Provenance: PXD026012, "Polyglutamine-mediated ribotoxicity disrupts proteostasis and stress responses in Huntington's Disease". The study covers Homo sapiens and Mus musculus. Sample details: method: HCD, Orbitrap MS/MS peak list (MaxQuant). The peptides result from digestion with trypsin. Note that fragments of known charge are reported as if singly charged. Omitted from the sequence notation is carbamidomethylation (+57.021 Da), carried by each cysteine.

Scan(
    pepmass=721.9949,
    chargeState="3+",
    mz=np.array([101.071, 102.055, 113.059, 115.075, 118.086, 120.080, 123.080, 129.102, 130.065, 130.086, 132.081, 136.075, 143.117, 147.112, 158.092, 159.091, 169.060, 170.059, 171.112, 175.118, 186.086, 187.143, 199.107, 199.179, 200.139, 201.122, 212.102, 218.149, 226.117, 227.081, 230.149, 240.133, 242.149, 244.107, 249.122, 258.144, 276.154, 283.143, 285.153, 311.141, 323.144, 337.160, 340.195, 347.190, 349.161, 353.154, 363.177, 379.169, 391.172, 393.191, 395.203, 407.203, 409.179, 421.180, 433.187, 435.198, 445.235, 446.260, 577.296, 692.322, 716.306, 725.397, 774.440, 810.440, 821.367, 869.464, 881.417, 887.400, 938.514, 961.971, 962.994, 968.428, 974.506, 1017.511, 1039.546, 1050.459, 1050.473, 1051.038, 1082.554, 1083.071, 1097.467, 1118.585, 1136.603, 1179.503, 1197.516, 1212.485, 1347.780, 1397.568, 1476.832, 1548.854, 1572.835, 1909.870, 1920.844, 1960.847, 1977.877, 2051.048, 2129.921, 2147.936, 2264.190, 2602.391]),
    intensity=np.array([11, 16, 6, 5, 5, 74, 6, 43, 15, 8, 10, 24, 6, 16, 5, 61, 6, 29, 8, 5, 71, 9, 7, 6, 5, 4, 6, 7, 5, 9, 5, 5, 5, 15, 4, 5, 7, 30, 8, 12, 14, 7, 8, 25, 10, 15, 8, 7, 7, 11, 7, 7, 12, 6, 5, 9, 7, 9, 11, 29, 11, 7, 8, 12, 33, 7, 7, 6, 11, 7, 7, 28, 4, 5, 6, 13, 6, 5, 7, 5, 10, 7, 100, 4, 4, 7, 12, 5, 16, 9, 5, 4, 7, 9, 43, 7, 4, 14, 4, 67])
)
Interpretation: WGFTKFNADEFEDMVAEK, 99%
Elemental formula: C99H138N22O31S | Calculated monoisotopic mass: 2162.9619 Da | Matched intensity: 39% | Bonds covered: 15 of 17 | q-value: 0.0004 | Observed mass: 2162.963 Da
Fragment matches: 147.112 (y1); 276.154 (y2); 347.190 (y3); 446.260 (y4); 577.296 (y5); 692.322 (y6); 821.367 (y7); 968.428 (y8); 1097.467 (y9); 1212.485 (y10); 1397.568 (y12); 887.400 (y15(2+)); 1920.844 (y16); 1977.877 (y17); 244.107 (b2); 391.172 (b3); 881.417 (b7); 129.102 (y1-H2O); 130.086 (y1-NH3); 258.144 (y2-H2O); 130.065 (y2-NH3(2+)); 1960.847 (y17-NH3); 1050.473 (b9-NH3); 1179.503 (b10-NH3); 363.177 (a3); 716.306 (parent-NH3(3+)); 102.055 (Imm-E); 120.080 (Imm-F); 159.091 (Imm-W)